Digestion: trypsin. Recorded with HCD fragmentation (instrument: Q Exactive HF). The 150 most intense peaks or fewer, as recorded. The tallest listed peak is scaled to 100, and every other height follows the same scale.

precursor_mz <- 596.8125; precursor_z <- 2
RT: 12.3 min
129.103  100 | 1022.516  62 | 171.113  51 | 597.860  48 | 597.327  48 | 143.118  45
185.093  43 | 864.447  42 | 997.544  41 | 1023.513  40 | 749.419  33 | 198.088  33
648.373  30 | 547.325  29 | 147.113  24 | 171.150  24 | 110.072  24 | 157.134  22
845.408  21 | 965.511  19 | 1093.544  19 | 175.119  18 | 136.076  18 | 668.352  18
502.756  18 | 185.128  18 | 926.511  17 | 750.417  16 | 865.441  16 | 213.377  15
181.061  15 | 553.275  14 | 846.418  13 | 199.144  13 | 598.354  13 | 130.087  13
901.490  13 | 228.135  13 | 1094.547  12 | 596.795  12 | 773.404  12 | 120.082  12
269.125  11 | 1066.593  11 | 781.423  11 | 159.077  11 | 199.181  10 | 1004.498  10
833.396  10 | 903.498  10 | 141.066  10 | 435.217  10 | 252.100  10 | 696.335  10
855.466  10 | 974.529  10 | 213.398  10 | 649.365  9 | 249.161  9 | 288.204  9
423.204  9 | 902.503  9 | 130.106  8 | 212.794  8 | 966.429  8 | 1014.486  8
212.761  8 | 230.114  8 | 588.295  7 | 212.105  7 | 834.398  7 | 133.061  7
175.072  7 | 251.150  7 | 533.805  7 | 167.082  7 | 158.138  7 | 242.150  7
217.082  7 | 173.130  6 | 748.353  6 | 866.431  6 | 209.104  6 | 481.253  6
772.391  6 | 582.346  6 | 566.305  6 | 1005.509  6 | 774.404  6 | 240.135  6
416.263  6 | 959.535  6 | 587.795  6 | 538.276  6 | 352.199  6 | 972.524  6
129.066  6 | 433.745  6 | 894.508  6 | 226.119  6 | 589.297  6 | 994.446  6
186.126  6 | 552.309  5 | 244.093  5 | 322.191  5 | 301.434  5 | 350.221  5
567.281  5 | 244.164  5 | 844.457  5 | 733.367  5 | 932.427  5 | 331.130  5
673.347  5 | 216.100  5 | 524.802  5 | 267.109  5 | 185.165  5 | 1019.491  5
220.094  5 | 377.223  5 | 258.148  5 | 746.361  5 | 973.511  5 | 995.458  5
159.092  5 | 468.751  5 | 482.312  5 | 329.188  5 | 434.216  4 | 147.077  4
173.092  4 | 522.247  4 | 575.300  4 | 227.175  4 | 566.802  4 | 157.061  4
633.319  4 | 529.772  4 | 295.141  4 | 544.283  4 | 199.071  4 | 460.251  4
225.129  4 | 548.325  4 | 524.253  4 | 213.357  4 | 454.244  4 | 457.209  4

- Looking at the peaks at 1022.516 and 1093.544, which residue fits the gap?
  That is a gap of 71.028, so it matches alanine (A) (residue mass 71.037).

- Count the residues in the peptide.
  Peptide length = 12 residues.

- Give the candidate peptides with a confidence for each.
  VAGTDTTGTTLR - almost certain, 99%

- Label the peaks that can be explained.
  175.119 y1 +R, 288.204 y2 +L, 547.325 y5 +GTT, 648.373 y6 +T, 749.419 y7 +T, 864.447 y8 +D, 1022.516 y10 +GT, 1093.544 y11 +A, 171.113 b2 +VA, 228.135 b3 +G, 329.188 b4 +T, 1004.498 y10-18, 502.756 y10-18^2, 538.276 y11-18^2, 143.118 a2, 588.295 precursor-17^2, 212.105 internal-AGT-18, 230.114 internal-AGT, 548.325 y5 13C, 750.417 y7 13C, 1005.509 y10-18 13C, 1023.513 y10 13C, 1094.547 y11 13C

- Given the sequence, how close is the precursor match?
  Error in ppm: +0.8 (calculated m/z 596.8120).